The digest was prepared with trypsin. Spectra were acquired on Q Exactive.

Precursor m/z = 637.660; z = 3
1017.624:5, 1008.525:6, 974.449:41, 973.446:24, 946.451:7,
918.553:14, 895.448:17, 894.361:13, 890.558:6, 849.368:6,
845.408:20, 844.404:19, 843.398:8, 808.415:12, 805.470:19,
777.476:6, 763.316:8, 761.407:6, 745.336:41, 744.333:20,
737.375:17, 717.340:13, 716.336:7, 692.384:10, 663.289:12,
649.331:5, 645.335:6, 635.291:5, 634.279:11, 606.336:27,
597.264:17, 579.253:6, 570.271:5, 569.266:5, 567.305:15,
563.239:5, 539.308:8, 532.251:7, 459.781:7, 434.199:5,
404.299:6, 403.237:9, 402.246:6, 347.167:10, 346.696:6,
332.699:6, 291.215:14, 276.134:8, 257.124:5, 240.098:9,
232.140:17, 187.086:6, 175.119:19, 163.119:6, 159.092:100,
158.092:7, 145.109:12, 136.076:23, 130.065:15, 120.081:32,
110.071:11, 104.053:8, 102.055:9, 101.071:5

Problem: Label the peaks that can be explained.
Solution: y1 +R 175.119 | y2 +G 232.140 | y3 +D 347.167 | y5 +TD 563.239 | y6 +A 634.279 | y7 +E 763.316 | y8 +M 894.361 | b4 692.384 | b4^2 346.696 | b5 +L 805.470 | b5^2 403.237 | b6 +L 918.553 | b6^2 459.781 | b7 +V 1017.624 | y1-17 158.092 | a5 777.476 | a6 890.558 | immonium E 102.055 | immonium M 104.053 | immonium Y 136.076 | whole tag 145.109

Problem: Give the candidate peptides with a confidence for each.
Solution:
1. (itraq4)-RDYLLLVMEATDDGR: 99%

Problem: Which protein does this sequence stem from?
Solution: Adipocyte plasma membrane-associated protein (Apmap, Q9D7N9), residues 223 to 237.